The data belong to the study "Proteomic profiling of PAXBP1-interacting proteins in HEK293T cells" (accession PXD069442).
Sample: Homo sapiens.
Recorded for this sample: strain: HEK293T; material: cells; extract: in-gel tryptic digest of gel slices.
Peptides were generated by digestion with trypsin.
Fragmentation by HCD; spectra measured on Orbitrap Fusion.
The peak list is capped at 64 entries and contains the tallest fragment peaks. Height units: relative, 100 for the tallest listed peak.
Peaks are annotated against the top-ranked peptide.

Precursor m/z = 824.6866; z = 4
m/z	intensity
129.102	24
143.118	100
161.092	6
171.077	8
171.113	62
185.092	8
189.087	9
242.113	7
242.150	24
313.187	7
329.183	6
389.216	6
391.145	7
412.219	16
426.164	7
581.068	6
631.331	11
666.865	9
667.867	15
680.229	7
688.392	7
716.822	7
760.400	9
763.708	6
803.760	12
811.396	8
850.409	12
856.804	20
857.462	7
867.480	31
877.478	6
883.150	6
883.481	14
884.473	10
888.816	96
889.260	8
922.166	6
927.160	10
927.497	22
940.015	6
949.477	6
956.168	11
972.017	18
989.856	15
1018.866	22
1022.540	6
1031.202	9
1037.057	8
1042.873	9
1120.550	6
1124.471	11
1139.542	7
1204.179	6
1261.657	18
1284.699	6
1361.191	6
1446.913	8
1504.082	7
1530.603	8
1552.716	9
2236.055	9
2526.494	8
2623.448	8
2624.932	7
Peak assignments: {"129.10": "y1-H2O", "143.12": "a2", "161.09": "internal ST-CO", "171.08": "internal ST-H2O", "171.11": "b2", "185.09": "internal PS", "189.09": "internal ST", "242.15": "b3", "313.19": "internal PSK", "329.18": "b4", "389.22": "y4", "391.15": "internal STSD", "412.22": "b5-H2O", "631.33": "y13++", "850.41": "y9", "888.82": "y27+++", "927.16": "y28+++", "927.50": "y28+++ isotope", "940.02": "y20-CH4SO++", "949.48": "y10", "956.17": "y29+++", "972.02": "y20++", "989.86": "y30+++", "1018.87": "y31+++", "1261.66": "y13"}
Best hit: GIASTSDPPTANIKPTPVVSTPSKVTAAAM(+15.99)AGNK - fairly high, 90%
Precursor error: +1.3 ppm
Backbone bonds with an ion: 11 of 33
Species: Homo sapiens
Measured neutral mass: 3294.717 Da
Order not fixed by the main ion series: G1-I2, P8-K14, P15-T21, P22-K24, T26-M30, A31-K34